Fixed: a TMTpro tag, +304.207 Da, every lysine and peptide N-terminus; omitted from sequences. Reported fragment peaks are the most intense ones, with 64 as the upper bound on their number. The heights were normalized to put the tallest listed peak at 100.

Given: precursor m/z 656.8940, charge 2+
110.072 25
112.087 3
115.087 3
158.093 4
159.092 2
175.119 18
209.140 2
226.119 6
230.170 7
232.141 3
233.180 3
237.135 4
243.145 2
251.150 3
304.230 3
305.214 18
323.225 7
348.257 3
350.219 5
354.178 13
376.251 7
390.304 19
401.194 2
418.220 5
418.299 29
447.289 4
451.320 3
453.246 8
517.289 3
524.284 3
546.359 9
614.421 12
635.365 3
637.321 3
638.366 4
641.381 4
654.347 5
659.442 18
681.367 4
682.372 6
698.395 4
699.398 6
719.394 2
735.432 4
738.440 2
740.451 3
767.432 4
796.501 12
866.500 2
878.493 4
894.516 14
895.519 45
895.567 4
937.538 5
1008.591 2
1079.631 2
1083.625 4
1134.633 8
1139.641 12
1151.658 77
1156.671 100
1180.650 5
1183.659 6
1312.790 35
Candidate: AAVLHVWGR
Probability correct: 0.99
Formula: C55[13C]7H98N16[15N]2O13 | Bond coverage: 8 of 8 | Protein's organism: Homo sapiens | Order not shown by the fragments: none
Fragment ions:
1312.79	prec
110.07	imm. H
305.21	intact tag
659.44	b4
175.12	y1
796.50	b5
546.36	b3
376.25	b1
937.54	y8
350.22	internal VLH
418.22	y3
654.35	y5
447.29	b2
895.57	b6
158.09	y1-17
767.43	y6
112.09	imm. R-17
517.29	y4
348.26	a1
637.32	y5-17
232.14	y2
401.19	y3-17
866.50	y7
159.09	imm. W

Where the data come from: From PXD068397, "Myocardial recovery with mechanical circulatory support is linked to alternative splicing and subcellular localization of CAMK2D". The material is from Homo sapiens. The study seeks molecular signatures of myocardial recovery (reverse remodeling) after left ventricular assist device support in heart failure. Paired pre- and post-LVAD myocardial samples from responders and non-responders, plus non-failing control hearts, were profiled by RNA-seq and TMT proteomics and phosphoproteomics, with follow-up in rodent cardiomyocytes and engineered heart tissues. Digestion was done with trypsin. Mass spectrometer: Q Exactive HF-X. Fragment m/z values are singly charged equivalents where a charge could be assigned, and as recorded otherwise.